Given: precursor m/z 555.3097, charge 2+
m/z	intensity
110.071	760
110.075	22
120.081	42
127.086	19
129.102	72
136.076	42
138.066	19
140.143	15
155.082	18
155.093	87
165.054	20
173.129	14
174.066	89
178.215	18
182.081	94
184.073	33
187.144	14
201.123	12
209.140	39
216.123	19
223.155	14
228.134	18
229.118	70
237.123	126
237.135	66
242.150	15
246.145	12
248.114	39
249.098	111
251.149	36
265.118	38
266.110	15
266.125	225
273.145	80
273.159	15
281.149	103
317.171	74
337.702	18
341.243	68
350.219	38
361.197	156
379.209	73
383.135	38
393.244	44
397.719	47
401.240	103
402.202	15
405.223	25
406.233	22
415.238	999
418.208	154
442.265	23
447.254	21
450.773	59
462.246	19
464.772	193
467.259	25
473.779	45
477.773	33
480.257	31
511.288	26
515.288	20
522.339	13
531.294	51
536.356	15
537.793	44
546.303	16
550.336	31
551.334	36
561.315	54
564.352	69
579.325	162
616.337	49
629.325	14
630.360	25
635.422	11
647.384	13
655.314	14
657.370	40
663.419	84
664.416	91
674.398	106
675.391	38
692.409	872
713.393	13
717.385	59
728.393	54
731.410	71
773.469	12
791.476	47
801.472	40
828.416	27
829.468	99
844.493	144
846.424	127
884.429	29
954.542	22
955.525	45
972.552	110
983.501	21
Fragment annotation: {"y1+": 182.081, "y2+": 281.149, "y3+": 418.208, "y4+": 531.294, "y5+": 630.360, "y6+": 731.410, "y7+": 844.493, "y8+": 972.552, "b2+": 266.125, "b3+": 379.209, "b4+": 480.257, "b5+": 579.325, "b6+": 692.409, "b7+": 829.468, "b7++": 415.238, "b8++": 464.772, "y6-H2O+": 713.393, "y8-H2O+": 954.542, "y8-NH3+": 955.525, "y8-H2O++": 477.773, "b2-H2O+": 248.114, "b2-NH3+": 249.098, "b3-H2O+": 361.197, "b4-H2O+": 462.246, "b5-H2O+": 561.315, "b6-H2O+": 674.398, "b6-H2O++": 337.702, "b7-H2O++": 406.233, "a5+": 551.334, "a6+": 664.416, "a7+": 801.472, "precursor-H2O++": 546.303, "int TV-CO": 173.129, "int TV": 201.123, "int HV-CO": 209.140, "int LH-CO": 223.155, "int HV": 237.135, "int QI": 242.150, "int LH": 251.149, "int VLH": 350.219, "int QITV": 442.265, "imm(H)": 110.071, "imm(Y)": 136.076}
Potential peptides:
- HQITVLHVY (prob. 99%)
Mods: none; Theoretical neutral mass: 1108.6029 Da; Bonds covered: 8 of 8; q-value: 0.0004; Protein: Very long chain fatty acid elongase 5 (ELOVL5, Q9NYP7); Position in protein: 137-145; Species: Homo sapiens; Observed mass: 1108.605 Da; Residues the ladder does not order: none

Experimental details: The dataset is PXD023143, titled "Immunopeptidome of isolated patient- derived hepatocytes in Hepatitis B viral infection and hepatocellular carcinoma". organism=Homo sapiens. Sample conditions: extract: HLA-I bound peptides (immunoprecipitation). No enzymatic digestion preceded the measurement of these peptides. The measurements used Orbitrap Fusion Lumos as the mass spectrometer and HCD for fragmentation.